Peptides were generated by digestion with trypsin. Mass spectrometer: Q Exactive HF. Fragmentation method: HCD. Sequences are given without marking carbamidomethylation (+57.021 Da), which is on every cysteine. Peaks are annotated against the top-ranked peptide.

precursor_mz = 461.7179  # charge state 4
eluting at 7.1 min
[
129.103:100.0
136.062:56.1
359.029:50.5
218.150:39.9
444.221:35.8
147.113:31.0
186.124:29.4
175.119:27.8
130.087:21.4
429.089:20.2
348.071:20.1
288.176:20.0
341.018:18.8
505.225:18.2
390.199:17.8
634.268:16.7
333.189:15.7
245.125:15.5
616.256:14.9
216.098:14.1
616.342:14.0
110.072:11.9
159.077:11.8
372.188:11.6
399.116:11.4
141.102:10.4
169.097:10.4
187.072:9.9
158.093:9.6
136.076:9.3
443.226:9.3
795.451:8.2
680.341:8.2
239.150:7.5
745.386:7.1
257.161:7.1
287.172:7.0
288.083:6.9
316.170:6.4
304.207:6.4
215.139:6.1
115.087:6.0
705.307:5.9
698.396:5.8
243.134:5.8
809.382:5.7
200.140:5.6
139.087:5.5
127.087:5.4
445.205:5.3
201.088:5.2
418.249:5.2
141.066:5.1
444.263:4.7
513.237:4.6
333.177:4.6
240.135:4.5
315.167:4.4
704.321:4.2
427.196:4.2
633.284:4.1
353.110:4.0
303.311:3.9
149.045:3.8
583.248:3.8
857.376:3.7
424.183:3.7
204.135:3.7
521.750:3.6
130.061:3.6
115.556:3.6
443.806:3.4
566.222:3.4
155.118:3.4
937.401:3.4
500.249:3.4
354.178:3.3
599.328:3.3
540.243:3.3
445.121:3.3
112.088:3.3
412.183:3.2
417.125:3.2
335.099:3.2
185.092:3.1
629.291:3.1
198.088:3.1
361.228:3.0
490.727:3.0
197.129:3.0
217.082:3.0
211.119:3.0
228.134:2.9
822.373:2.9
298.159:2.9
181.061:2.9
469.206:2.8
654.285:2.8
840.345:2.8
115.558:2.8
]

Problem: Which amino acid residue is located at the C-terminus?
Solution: Lysine [K].

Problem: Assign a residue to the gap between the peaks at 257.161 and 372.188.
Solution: Between the peaks lies a gap of 115.027, matching aspartate (D), for which the residue mass is 115.027.

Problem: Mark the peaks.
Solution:
y1-H2O: 129.10
y1-NH3: 130.09
y1: 147.11
b2-NH3: 169.10
b2: 186.12
y2-H2O: 200.14
y2: 218.15
b3-H2O: 239.15
b3-NH3: 240.14
b3: 257.16
int(N[+0.9840]GD): 288.08
y3-H2O: 315.17
y3: 333.18
b4-H2O: 354.18
b4: 372.19
y4: 390.20
int(NPAE): 412.18
int(EN[+0.9840]GD): 417.13
b5: 443.23
b6: 500.25
y5: 505.23
b11-NH3^2: 513.24
b11^2: 521.75
y6-H2O: 616.26
y6: 634.27
y7: 705.31

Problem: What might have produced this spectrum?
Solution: GKADAGKDANNPAEN[+0.9840]GDAK
Assignment confidence: almost certain